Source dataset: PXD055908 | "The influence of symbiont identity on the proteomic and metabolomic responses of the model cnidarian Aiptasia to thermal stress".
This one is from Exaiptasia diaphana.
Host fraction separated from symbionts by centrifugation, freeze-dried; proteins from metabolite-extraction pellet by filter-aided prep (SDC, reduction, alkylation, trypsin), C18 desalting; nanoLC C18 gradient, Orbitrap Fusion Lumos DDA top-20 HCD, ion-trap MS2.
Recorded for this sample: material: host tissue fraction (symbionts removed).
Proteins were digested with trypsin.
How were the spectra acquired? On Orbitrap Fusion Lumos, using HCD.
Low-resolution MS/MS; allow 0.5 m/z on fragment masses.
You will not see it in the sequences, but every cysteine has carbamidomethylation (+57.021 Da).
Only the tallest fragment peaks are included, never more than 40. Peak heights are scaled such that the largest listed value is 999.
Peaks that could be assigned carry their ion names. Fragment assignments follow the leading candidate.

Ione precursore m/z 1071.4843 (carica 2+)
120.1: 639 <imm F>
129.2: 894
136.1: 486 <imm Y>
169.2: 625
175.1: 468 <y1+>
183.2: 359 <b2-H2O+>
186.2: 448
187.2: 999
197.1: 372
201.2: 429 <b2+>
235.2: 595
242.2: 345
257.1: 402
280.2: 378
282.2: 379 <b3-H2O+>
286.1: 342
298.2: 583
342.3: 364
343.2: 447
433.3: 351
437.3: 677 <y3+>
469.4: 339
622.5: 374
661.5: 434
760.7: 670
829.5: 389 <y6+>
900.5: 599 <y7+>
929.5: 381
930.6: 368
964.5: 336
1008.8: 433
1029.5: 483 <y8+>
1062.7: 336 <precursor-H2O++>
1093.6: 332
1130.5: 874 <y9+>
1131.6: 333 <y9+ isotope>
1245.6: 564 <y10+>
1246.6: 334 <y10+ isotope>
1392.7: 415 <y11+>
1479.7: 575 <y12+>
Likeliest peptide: ISVSFESFDTEANYDYVR
Certainty: 99%
PTMs: none
Formula: C96H136N22O34
Backbone bonds with an ion: 10 of 17
From protein: Uncharacterized protein (A0A913XQ33)
Protein's organism: Exaiptasia diaphana